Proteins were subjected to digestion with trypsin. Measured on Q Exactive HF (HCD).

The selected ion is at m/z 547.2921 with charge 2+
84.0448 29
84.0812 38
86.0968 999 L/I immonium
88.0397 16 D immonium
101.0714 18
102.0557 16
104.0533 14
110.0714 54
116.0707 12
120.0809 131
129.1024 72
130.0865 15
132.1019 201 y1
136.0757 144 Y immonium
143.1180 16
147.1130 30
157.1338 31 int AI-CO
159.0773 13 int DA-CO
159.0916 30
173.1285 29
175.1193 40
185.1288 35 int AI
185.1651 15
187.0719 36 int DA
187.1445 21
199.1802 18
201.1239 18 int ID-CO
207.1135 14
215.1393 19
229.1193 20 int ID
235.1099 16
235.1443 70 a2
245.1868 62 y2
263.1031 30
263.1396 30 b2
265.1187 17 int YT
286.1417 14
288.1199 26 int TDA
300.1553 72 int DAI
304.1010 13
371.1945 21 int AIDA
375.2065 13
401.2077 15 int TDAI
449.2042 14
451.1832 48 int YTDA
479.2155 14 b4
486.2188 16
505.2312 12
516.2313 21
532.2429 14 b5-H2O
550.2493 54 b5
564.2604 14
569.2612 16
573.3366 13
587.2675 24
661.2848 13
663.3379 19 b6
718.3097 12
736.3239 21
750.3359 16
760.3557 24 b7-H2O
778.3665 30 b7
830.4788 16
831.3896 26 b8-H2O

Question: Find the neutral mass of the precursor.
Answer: It comes to 1092.570 Da, via (m/z − 1.00728) × 2.

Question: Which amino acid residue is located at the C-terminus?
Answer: L/I (leucine or isoleucine).

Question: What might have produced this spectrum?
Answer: VYTDAIDALL - confident, 99%

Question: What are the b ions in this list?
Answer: b2, b4, b5, b6 and b7.